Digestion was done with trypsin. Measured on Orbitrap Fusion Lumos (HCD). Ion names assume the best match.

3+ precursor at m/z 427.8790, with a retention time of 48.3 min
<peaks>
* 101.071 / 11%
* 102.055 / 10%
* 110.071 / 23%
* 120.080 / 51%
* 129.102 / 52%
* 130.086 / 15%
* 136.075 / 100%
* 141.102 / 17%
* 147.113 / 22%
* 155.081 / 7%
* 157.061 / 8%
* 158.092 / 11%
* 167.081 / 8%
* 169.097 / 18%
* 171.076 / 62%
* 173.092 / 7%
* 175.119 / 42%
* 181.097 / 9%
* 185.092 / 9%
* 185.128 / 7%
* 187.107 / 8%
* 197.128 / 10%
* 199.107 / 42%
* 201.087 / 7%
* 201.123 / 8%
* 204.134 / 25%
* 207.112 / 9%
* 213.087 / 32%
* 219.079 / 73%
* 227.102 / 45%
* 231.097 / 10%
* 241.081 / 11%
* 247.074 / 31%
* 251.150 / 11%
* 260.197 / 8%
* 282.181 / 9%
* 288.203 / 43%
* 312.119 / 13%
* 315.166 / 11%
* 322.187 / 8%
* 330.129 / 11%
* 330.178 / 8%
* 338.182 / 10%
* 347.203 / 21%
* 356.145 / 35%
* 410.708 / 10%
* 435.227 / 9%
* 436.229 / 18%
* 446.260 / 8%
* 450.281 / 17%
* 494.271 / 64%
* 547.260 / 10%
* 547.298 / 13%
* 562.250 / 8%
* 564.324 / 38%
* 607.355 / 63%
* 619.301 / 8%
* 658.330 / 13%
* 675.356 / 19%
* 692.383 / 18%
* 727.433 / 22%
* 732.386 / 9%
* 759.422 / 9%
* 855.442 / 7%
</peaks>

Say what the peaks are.
147.113	y1 +K
450.281	y3 +FR
564.324	y4 +N
692.383	y5 +Q
855.442	y6 +Y
227.102	b2 +PE
356.145	b3 +E
129.102	y1-H2O
130.086	y1-NH3
547.298	y4-NH3
675.356	y5-NH3
338.182	y5-NH3++
199.107	a2
312.119	int(EEA-H2O)
330.129	int(EEA)
101.071	imm. Q
102.055	imm. E
120.080	imm. F
136.075	imm. Y

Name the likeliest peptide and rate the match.
1. PEEAYQNFRK | 0.99